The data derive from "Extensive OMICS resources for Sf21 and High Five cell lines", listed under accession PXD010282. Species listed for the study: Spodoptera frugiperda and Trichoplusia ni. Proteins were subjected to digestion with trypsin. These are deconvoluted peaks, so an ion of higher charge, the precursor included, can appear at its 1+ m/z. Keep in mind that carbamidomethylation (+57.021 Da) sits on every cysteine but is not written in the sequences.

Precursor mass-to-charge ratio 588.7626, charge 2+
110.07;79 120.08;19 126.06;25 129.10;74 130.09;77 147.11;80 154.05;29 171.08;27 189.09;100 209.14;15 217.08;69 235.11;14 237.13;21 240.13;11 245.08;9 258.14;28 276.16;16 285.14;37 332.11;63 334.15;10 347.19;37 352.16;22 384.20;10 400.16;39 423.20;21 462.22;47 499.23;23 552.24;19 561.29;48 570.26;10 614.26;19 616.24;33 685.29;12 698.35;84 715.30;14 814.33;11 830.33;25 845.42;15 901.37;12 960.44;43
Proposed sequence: SEDFHVDAEK
Confidence: 0.99
Mods: none
Elemental formula: C50H73N13O20
Monoisotopic mass: 1175.5095 Da
Mass error: +1.0 ppm
Bond coverage: 8 of 9
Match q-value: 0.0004
Measured neutral mass: 1175.511 Da
Order not fixed by the main ion series: S1-E2
Assigned peaks:
- a(2), 189.09
- y(6), 698.35
- y(1), 147.11
- immonium H, 110.07
- y(1)-NH3, 130.09
- y(1)-H2O, 129.10
- b(2), 217.08
- b(3), 332.11
- y(5), 561.29
- y(4), 462.22
- y(8), 960.44
- internal-DFH, 400.16
- y(3), 347.19
- internal-FH, 285.14
- b(5), 616.24
- y(2)-H2O, 258.14
- b(7), 830.33
- internal-DFHV, 499.23
- internal-HVD, 352.16
- internal-HV, 237.13
- immonium F, 120.08
- y(2), 276.16
- y(7), 845.42
- internal-HV-CO, 209.14
- b(6), 715.30
- b(8), 901.37
- internal-FHV, 384.20
- internal-ED, 245.08